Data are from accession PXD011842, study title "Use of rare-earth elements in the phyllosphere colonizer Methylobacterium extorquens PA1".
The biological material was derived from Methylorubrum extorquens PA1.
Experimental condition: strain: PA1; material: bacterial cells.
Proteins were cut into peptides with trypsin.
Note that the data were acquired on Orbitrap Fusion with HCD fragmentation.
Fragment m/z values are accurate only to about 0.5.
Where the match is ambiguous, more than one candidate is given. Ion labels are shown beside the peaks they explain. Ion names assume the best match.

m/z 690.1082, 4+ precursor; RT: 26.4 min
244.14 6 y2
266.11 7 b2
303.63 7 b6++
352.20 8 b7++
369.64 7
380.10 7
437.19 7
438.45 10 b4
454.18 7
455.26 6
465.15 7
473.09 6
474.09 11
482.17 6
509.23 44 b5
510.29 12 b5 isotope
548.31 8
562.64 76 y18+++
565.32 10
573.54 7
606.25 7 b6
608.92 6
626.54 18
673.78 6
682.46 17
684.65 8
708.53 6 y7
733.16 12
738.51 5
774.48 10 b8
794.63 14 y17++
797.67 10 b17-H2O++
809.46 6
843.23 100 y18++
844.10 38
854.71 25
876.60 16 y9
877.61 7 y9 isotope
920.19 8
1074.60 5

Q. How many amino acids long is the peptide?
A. The peptide has 29 residues.

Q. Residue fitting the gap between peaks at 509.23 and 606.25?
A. Measured gap 97.02 versus residue mass 97.05: a match to proline (P).

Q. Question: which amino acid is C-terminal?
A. Residue: lysine (K).

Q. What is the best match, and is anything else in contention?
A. HQTAAPPANGQPPATDGQAAPAPKPAAPK (prob. 0.99)

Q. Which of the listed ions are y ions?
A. y2, y7, y9, y17 and y18.

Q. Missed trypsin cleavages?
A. Missed cleavages: none.